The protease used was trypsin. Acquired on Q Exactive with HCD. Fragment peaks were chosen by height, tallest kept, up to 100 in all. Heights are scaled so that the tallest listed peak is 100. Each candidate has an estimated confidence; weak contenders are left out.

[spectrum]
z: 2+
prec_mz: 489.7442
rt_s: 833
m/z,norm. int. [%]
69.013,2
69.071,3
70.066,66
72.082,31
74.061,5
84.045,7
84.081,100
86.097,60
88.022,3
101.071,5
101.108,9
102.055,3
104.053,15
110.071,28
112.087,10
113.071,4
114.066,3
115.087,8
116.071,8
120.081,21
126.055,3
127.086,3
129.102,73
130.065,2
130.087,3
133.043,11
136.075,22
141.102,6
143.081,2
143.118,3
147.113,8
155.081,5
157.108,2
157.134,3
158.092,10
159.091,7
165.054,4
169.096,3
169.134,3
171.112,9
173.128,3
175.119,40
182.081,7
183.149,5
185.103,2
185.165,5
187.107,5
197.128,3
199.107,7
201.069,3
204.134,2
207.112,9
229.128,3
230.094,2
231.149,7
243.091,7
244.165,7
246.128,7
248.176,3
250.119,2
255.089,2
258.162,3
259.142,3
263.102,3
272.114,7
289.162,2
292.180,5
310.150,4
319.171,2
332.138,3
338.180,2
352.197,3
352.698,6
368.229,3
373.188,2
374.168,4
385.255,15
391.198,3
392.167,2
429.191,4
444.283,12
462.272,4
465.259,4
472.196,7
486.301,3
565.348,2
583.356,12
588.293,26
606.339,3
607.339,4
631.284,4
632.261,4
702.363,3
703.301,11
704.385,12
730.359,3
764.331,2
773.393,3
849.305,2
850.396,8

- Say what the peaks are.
  175.12 y1 +R | 289.16 y3 +GG | 392.17 y4 +C | 588.29 y6 +VP | 850.40 y8 +FD | 391.20 b3 +KFD | 157.11 y1-H2O | 158.09 y1-NH3 | 472.20 y5-NH3 | 258.16 b2-H2O | 259.14 b2-NH3 | 373.19 b3-H2O | 374.17 b3-NH3 | 101.11 a1 | 248.18 a2 | 70.07 P immonium | 72.08 V immonium | 84.08 K-NH3 immonium | 112.09 R-NH3 immonium | 120.08 F immonium

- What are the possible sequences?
  KFDVPCGGR (near certain)

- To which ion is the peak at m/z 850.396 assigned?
  The signal at m/z 850.396 is annotated y8: the last 8 residues (FDVPCGGR), charge 1+.

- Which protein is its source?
  Collagen alpha-2(IV) chain (COL4A2, P08572), residues 37 to 45.

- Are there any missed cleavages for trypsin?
  Missed cleavages: 1; C-terminal to K1.